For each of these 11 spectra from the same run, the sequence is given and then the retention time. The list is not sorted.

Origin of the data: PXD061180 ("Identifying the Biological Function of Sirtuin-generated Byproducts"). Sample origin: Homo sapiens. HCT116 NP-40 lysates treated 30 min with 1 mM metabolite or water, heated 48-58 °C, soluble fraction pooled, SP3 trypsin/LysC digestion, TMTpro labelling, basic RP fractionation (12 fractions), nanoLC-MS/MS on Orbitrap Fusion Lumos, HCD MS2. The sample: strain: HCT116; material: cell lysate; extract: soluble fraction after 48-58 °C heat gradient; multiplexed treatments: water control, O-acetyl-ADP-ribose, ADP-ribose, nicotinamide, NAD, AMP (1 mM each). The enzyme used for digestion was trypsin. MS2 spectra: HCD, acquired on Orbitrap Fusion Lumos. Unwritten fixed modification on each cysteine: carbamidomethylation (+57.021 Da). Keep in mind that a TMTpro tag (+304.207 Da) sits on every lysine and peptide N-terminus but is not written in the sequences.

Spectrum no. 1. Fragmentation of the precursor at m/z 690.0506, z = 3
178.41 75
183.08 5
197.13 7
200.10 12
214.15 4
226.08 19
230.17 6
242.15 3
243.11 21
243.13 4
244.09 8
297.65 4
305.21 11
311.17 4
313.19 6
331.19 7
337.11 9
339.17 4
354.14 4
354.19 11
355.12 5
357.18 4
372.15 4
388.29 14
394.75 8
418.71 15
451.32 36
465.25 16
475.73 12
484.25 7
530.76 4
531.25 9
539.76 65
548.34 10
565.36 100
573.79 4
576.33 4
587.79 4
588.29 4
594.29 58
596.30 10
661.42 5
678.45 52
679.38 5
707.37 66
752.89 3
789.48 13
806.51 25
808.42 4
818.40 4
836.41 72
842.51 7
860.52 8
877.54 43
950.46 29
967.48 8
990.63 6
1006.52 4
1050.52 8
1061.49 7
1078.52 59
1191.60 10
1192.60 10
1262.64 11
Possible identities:
- CELENQIAQLNK (prob. 99%)
Explained peaks:
- internal-AQ, 200.10
- internal-QI-CO, 214.15
- internal-EN-H2O, 226.08
- internal-QI, 242.15
- internal-NQ, 243.11
- internal-EL, 243.13
- internal-EN, 244.09
- cleaved tag, 305.21
- internal-QIA, 313.19
- internal-LEN-H2O, 339.17
- internal-ENQ-H2O, 354.14
- internal-LEN, 357.18
- internal-ENQ, 372.15
- y1, 451.32
- b1, 465.25
- y2-NH3, 548.34
- y2, 565.36
- b2, 594.29
- y3-NH3, 661.42
- y3, 678.45
- a3, 679.38
- b3, 707.37
- y4-NH3, 789.48
- y4, 806.51
- a4, 808.42
- b4-H2O, 818.40
- b4, 836.41
- y5-NH3, 860.52
- y5, 877.54
- b5, 950.46
- y6, 990.63
- a6, 1050.52
- b6-NH3, 1061.49
- b6, 1078.52
- b7, 1191.60
- b7 iso1, 1192.60
- b8, 1262.64
RT (min): 48.5

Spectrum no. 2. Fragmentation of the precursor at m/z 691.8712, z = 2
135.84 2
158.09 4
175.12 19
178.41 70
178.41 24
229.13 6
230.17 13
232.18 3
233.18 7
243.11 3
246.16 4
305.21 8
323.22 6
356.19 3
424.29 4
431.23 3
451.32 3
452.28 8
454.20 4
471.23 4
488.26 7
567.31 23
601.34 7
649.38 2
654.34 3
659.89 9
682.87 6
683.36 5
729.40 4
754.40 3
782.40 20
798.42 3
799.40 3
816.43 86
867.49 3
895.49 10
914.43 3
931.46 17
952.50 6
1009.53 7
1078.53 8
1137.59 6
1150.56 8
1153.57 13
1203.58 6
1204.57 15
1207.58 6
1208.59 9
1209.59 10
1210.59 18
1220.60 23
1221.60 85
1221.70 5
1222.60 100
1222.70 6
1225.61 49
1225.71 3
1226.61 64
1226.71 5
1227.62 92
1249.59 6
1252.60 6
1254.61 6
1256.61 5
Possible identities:
- FDSQLGGQAR (prob. 99%)
Explained peaks:
- y1-NH3, 158.09
- y1, 175.12
- y2-NH3, 229.13
- internal-GGQ, 243.11
- y2, 246.16
- cleaved tag, 305.21
- internal-QLGG, 356.19
- a1, 424.29
- y4, 431.23
- b1, 452.28
- y5-NH3, 471.23
- y5, 488.26
- b2, 567.31
- y6, 601.34
- b3, 654.34
- p-H2O++, 682.87
- p-NH3++, 683.36
- y7, 729.40
- a4, 754.40
- b4, 782.40
- y8-H2O, 798.42
- y8-NH3, 799.40
- y8, 816.43
- a5, 867.49
- b5, 895.49
- y9-NH3, 914.43
- y9, 931.46
- b6, 952.50
- b7, 1009.53
- b8, 1137.59
RT (min): 16.2

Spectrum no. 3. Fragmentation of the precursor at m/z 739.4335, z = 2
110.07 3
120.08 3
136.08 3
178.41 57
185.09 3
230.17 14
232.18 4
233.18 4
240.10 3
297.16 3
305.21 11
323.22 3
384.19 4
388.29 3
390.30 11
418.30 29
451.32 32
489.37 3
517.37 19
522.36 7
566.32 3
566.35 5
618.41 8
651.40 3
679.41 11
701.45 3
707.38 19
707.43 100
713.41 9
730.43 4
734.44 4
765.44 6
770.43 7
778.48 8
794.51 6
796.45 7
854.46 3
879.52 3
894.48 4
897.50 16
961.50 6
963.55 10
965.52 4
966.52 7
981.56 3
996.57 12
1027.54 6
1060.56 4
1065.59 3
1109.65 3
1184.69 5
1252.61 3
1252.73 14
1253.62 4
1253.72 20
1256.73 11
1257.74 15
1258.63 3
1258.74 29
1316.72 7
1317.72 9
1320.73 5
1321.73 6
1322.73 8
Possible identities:
- LVTM[Oxidation]FDK (prob. 99%)
Explained peaks:
- immonium F, 120.08
- cleaved tag, 305.21
- a1, 390.30
- b1, 418.30
- y1, 451.32
- a2, 489.37
- b2, 517.37
- y2, 566.35
- b3, 618.41
- b4-CH4SO, 701.45
- p-CH4SO++, 707.43
- y3, 713.41
- p-H2O++, 730.43
- b4, 765.44
- y4-CH4SO, 796.45
- y5-CH4SO, 897.50
- y5, 961.50
- b6-CH4SO, 963.55
- y6-CH4SO, 996.57
- b6, 1027.54
- y6, 1060.56
RT (min): 46.0

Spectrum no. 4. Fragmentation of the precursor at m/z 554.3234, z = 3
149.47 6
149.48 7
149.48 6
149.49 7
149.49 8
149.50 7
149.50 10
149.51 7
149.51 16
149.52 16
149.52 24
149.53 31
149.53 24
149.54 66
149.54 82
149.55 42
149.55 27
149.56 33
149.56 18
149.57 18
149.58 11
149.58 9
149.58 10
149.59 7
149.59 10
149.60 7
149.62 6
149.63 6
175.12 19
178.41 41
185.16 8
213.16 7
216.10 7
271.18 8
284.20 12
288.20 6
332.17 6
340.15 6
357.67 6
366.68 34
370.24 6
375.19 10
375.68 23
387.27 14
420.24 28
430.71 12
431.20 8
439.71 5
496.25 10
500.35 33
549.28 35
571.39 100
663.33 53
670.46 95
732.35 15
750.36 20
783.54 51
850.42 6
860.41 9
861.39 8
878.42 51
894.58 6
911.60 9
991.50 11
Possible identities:
- DENSQLVAIVLR (prob. 99%)
Explained peaks:
- y1, 175.12
- internal-LV-CO, 185.16
- internal-LV, 213.16
- internal-SQ, 216.10
- y2-NH3, 271.18
- internal-LVA, 284.20
- y2, 288.20
- y3-NH3, 370.24
- y3, 387.27
- b1, 420.24
- y4, 500.35
- b2, 549.28
- y5, 571.39
- b3, 663.33
- y6, 670.46
- b4-H2O, 732.35
- b4, 750.36
- y7, 783.54
- a5, 850.42
- b5-H2O, 860.41
- b5-NH3, 861.39
- b5, 878.42
- y8-NH3, 894.58
- y8, 911.60
- b6, 991.50
RT (min): 67.6

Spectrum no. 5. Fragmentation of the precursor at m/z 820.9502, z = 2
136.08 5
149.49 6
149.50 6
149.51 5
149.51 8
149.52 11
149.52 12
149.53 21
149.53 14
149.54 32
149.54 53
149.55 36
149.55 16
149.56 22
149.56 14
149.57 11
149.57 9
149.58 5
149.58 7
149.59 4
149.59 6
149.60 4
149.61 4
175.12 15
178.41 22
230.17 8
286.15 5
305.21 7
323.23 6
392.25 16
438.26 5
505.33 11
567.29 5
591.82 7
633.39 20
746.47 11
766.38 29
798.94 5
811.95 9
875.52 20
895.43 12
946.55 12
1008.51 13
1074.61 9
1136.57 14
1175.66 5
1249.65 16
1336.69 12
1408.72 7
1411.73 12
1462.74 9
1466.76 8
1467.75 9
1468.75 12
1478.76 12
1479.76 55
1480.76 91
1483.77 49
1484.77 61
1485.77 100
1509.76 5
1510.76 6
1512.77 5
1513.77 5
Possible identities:
- SLQLEAQTYQR (prob. 99%)
Explained peaks:
- immonium Y, 136.08
- y1, 175.12
- y2-NH3, 286.15
- cleaved tag, 305.21
- b1, 392.25
- b2, 505.33
- y4, 567.29
- b3, 633.39
- b4, 746.47
- y6, 766.38
- p-H2O++, 811.95
- b5, 875.52
- y7, 895.43
- b6, 946.55
- y8, 1008.51
- b7, 1074.61
- y9, 1136.57
- b8, 1175.66
- y10, 1249.65
RT (min): 22.9

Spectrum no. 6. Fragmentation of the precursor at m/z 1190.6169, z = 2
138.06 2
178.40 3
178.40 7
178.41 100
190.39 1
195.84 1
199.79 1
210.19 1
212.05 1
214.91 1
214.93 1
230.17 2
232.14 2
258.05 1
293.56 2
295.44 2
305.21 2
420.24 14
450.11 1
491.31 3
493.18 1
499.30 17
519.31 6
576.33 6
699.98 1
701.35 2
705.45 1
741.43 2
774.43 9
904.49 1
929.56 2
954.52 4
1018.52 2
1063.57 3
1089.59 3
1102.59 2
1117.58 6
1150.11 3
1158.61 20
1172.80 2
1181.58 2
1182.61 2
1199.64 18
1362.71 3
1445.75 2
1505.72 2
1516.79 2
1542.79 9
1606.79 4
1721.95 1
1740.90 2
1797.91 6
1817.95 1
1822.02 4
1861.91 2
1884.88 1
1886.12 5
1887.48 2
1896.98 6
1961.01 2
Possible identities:
- DVGPTPM[Oxidation]YPPTYLEPGIGR (prob. 99%)
Explained peaks:
- y2, 232.14
- cleaved tag, 305.21
- b1, 420.24
- a2, 491.31
- y5, 499.30
- b2, 519.31
- b3, 576.33
- internal-PPTYLE, 701.35
- y7, 741.43
- b5, 774.43
- y8, 904.49
- b7-CH4SO, 954.52
- b7, 1018.52
- y10, 1102.59
- b8-CH4SO, 1117.58
- p-CH4SO++, 1158.61
- b8, 1181.58
- y11-NH3, 1182.61
- y11, 1199.64
- y12, 1362.71
- y14-CH4SO, 1542.79
- y14, 1606.79
- y16-CH4SO, 1740.90
- y17-CH4SO, 1797.91
- y17, 1861.91
- y18-CH4SO, 1896.98
RT (min): 56.3

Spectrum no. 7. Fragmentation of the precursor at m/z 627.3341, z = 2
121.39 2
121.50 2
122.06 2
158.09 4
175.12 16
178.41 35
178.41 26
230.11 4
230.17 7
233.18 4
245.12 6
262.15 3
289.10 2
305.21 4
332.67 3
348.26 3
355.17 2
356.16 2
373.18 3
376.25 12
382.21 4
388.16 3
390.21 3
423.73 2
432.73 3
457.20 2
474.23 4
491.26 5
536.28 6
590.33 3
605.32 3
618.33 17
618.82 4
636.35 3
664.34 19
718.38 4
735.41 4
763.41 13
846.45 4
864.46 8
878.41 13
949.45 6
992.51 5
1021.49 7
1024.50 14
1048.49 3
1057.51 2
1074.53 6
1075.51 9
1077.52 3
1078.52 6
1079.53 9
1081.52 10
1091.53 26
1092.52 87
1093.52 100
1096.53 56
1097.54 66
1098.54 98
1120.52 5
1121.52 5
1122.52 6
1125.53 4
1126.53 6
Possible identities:
- ACQVTQSR (prob. 99%)
Explained peaks:
- y1-NH3, 158.09
- y1, 175.12
- y2-NH3, 245.12
- y2, 262.15
- cleaved tag, 305.21
- a1, 348.26
- y3-NH3, 373.18
- b1, 376.25
- internal-CQV, 388.16
- y3, 390.21
- y4-NH3, 474.23
- y4, 491.26
- b2, 536.28
- y5, 590.33
- p-H2O++, 618.33
- p-NH3++, 618.82
- a3, 636.35
- b3, 664.34
- y6, 718.38
- a4, 735.41
- b4, 763.41
- b5-H2O, 846.45
- b5, 864.46
- y7, 878.41
- b6, 992.51
RT (min): 9.2

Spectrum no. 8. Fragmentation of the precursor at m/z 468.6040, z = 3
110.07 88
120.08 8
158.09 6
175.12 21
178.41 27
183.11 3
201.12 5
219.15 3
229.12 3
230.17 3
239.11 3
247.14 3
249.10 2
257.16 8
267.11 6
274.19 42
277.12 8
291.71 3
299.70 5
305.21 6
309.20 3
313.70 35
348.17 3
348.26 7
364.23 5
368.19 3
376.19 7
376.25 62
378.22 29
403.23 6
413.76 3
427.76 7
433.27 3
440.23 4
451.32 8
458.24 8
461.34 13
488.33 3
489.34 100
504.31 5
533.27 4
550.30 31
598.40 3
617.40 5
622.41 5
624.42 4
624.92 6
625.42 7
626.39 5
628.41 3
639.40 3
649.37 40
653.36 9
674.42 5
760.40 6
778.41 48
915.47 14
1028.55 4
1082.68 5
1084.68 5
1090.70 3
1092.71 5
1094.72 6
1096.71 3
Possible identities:
- AIHEVFEVR (prob. 99%)
Explained peaks:
- immonium H, 110.07
- immonium F, 120.08
- y1-NH3, 158.09
- y1, 175.12
- internal-EV-CO, 201.12
- internal-VF-CO, 219.15
- internal-EV, 229.12
- internal-HE-CO, 239.11
- internal-VF, 247.14
- internal-HE-H2O, 249.10
- y2-NH3, 257.16
- internal-HE, 267.11
- y2, 274.19
- internal-FE, 277.12
- cleaved tag, 305.21
- b3++, 313.70
- a1, 348.26
- internal-EVF, 376.19
- b1, 376.25
- b4++, 378.22
- y3, 403.23
- b5++, 427.76
- y7++, 458.24
- a2, 461.34
- b2, 489.34
- y4-NH3, 533.27
- y4, 550.30
- a3, 598.40
- b3, 626.39
- y5, 649.37
- y6-H2O, 760.40
- y6, 778.41
- y7, 915.47
- y8, 1028.55
RT (min): 28.4

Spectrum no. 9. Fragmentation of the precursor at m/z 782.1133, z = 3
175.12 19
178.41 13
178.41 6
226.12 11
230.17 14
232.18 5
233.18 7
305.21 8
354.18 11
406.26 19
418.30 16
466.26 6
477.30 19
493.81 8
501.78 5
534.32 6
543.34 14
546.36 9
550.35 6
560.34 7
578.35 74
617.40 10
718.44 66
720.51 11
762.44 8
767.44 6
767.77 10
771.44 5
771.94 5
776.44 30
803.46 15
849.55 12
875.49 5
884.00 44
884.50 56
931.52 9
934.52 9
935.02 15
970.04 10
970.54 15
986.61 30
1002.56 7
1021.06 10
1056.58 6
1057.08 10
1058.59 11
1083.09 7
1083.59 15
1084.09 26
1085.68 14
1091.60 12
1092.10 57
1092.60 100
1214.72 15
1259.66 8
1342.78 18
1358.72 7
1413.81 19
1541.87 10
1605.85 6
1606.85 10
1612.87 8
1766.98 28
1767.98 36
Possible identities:
- TATPQQAQEVHEKLR (prob. 99%)
Explained peaks:
- y1, 175.12
- internal-PQ, 226.12
- cleaved tag, 305.21
- internal-PQQ, 354.18
- b1, 406.26
- b2, 477.30
- y5++, 493.81
- y6++, 543.34
- a3, 550.35
- b3-H2O, 560.34
- b3, 578.35
- y3, 720.51
- y10-H2O++, 762.44
- y10++, 771.44
- y10++ iso1, 771.94
- p-NH3+++, 776.44
- b5, 803.46
- y4, 849.55
- y12-NH3++, 875.49
- y12++, 884.00
- y12++ iso1, 884.50
- b6, 931.52
- y13++, 934.52
- y13++ iso1, 935.02
- y14++, 970.04
- y14++ iso1, 970.54
- y5, 986.61
- b7, 1002.56
- y6, 1085.68
- y7, 1214.72
- b9, 1259.66
- y8, 1342.78
- b10, 1358.72
- y9, 1413.81
- y10, 1541.87
- y12, 1766.98
- y12 iso1, 1767.98
RT (min): 11.4

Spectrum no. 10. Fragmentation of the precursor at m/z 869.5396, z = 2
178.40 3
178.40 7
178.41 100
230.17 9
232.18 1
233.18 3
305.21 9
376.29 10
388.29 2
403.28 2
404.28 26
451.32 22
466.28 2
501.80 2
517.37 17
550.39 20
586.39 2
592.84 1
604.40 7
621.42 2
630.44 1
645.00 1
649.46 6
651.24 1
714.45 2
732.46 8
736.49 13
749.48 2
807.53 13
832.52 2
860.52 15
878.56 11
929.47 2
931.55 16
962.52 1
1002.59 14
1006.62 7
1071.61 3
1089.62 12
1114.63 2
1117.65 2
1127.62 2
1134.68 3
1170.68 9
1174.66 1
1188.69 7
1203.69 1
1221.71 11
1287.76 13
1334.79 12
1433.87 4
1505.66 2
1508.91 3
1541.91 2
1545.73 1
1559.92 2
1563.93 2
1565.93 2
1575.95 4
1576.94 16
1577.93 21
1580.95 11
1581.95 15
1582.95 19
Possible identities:
- VLSQQAASVVK (prob. 99%)
Explained peaks:
- cleaved tag, 305.21
- a1, 376.29
- b1, 404.28
- y1, 451.32
- b2, 517.37
- y2, 550.39
- b3-H2O, 586.39
- b3, 604.40
- y3, 649.46
- b4-H2O, 714.45
- b4, 732.46
- y4, 736.49
- y5, 807.53
- a5, 832.52
- b5, 860.52
- y6, 878.56
- b6, 931.55
- b7, 1002.59
- y7, 1006.62
- b8-H2O, 1071.61
- b8, 1089.62
- y8-NH3, 1117.65
- y8, 1134.68
- b9-H2O, 1170.68
- b9, 1188.69
- y9-H2O, 1203.69
- y9, 1221.71
- b10, 1287.76
- y10, 1334.79
RT (min): 39.3

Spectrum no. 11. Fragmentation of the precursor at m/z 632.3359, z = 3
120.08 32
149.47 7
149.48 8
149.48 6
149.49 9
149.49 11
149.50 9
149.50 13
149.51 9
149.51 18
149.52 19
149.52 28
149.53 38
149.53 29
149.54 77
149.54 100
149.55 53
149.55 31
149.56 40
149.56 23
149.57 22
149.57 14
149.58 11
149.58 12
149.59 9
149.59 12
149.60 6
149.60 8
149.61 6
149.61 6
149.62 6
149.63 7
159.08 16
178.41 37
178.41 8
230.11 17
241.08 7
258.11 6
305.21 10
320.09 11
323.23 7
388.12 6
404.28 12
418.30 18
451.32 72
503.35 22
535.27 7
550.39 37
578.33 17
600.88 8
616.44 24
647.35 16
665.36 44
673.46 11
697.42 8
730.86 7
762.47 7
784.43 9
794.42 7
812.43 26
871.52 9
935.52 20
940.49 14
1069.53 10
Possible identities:
- LCSFQEEM[Oxidation]VK (prob. 99%)
Explained peaks:
- immonium F, 120.08
- cleaved tag, 305.21
- b1, 418.30
- y1, 451.32
- y2, 550.39
- b2, 578.33
- b3-H2O, 647.35
- b3, 665.36
- y3, 697.42
- y4-CH4SO, 762.47
- a4, 784.43
- b4-H2O, 794.42
- b4, 812.43
- b5, 940.49
- b6, 1069.53
RT (min): 37.6